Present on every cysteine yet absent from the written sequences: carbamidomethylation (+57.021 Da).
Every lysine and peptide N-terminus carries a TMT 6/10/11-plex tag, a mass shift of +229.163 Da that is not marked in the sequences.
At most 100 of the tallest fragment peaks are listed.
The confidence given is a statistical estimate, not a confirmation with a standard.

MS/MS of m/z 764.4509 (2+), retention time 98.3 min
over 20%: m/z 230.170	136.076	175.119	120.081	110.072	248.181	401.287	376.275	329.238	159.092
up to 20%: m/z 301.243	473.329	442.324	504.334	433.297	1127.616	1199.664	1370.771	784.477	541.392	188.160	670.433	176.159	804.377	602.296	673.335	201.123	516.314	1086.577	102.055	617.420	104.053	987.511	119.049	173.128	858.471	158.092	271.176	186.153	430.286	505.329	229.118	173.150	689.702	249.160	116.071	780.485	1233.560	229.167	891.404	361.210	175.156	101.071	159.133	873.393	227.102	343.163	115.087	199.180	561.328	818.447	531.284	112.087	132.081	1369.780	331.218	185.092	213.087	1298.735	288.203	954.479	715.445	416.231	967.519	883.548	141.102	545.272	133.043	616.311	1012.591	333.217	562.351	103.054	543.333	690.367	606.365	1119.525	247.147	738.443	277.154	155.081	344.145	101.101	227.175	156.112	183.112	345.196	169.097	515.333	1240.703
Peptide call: VLVENVEDLIR
Chance of being right: 99%
Modifications: only the fixed ones | Bonds covered: 10 of 10 | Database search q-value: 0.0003 | Source protein: Carboxypeptidase B2 (CPB2, Q2KIG3) | Protein positions: 93-103 | Taxon: Bos taurus
Interpreted peaks: 102.06 -> E immonium | 112.09 -> R-NH3 immonium | 158.09 -> y1-NH3 | 175.12 -> y1 | 230.17 -> whole tag | 271.18 -> y2-NH3 | 288.20 -> y2 | 301.24 -> a1 | 329.24 -> b1 | 343.16 -> VEN internal | 344.15 -> VED internal | 401.29 -> y3 | 442.32 -> b2 | 516.31 -> y4 | 541.39 -> b3 | 670.43 -> b4 | 784.48 -> b5 | 858.47 -> y7 | 883.55 -> b6 | 987.51 -> y8 | 1012.59 -> b7 | 1086.58 -> y9 | 1127.62 -> b8 | 1199.66 -> y10 | 1240.70 -> b9

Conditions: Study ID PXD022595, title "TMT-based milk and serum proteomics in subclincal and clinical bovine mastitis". The specimen is from Bos taurus. Sample details: material: serum. The protease here was trypsin. Instrument | Q Exactive.